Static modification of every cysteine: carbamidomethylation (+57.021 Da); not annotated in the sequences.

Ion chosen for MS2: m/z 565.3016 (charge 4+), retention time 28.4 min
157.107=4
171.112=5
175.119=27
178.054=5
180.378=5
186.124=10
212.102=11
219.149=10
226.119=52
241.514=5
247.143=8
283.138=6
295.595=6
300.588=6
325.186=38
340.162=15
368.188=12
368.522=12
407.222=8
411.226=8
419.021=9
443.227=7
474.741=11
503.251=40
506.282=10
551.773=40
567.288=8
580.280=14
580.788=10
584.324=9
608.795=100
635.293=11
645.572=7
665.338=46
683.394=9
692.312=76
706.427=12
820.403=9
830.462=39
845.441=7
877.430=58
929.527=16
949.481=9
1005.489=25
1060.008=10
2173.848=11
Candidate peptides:
  MKPQVVFVLGGPGAGKGTQCAR, probability 99%
Chemical formula: C98H164N30O27S2
Calculated mass: 2257.1824 Da
Error: -2.2 ppm
Protein: UMP-CMP kinase (cmpk, A0A1S3LWA8)
Species: Salmo salar
Precursor neutral mass: 2257.177 Da
Specificity: one end was not made by the enzyme
Order not shown by the fragments: M1-V5, T18-A21
Fragment ions: y1 at 175.119 | y5 at 635.293 | y6 at 692.312 | y7 at 820.403 | y8 at 877.430 | y9++ at 474.741 | y10 at 1005.489 | y10++ at 503.251 | y11++ at 551.773 | y11+++ at 368.188 | y12++ at 580.280 | y13++ at 608.795 | y14++ at 665.338 | b5 at 584.324 | b6 at 683.394 | b7 at 830.462 | b8 at 929.527 | y1-H2O at 157.107 | b5-NH3 at 567.288 | b7-NH3++ at 407.222 | int(LG) at 171.112 | int(GK) at 186.124 | int(GGP) at 212.102 | int(VF-CO) at 219.149 | int(PQ) at 226.119 | int(VF) at 247.143 | int(GPGA) at 283.138 | int(PQV) at 325.186 | y11+++ M+1 at 368.522

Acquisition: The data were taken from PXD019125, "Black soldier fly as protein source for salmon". The sample was taken from Salmo salar. The proteins underwent trypsin digestion. Fragmentation was carried out by HCD, with Q Exactive as the instrument.